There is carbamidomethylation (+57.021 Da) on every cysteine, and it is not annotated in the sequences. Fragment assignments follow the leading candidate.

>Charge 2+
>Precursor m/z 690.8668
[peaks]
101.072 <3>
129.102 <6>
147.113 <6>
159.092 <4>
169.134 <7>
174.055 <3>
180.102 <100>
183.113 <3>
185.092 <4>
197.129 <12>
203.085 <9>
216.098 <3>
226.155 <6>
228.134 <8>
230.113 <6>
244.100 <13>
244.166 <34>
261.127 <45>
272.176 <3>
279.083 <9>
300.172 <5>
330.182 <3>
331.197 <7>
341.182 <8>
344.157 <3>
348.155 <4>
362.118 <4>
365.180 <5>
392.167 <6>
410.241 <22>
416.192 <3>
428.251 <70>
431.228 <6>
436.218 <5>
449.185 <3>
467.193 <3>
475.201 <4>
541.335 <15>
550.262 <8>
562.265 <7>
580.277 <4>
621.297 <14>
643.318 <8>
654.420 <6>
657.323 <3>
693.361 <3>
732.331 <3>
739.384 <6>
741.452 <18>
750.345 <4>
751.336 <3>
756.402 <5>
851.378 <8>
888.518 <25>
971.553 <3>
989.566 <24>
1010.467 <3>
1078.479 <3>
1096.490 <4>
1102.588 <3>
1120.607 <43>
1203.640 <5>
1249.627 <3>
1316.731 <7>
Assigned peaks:
- y1+, 147.113
- y2+, 244.166
- y3+, 331.197
- y4+, 428.251
- y5+, 541.335
- y6+, 654.420
- y7+, 741.452
- y8+, 888.518
- y9+, 989.566
- y10+, 1120.607
- b2+, 261.127
- b3+, 392.167
- y1-H2O+, 129.102
- y2-H2O+, 226.155
- y4-H2O+, 410.241
- y9-H2O+, 971.553
- y10-H2O+, 1102.588
- y11-CH4SO+, 1203.640
- y11-H2O+, 1249.627
- b2-CH4SO+, 197.129
- b4-H2O+, 475.201
- PS internal, 185.092
- M(ox)M internal, 279.083
- MTFS internal, 467.193
Ranking: {"IM(ox)MTFSIIPSPK": "firm"}
Mods: oxidation on M2; Formula: C63H105N13O17S2; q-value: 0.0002; Source protein: Tubulin beta chain (TB927.1.2330, Q4GYY6); Position in protein: 163-174; Taxon: Trypanosoma brucei

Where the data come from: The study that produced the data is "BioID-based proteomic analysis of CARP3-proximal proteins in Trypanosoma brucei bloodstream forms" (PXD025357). Organism: Trypanosoma brucei. Recorded for this sample: material: cells; time: bloodstream form. Proteolysis was carried out with trypsin. The data come from Q Exactive. These are deconvoluted peaks, so an ion of higher charge, the precursor included, can appear at its 1+ m/z.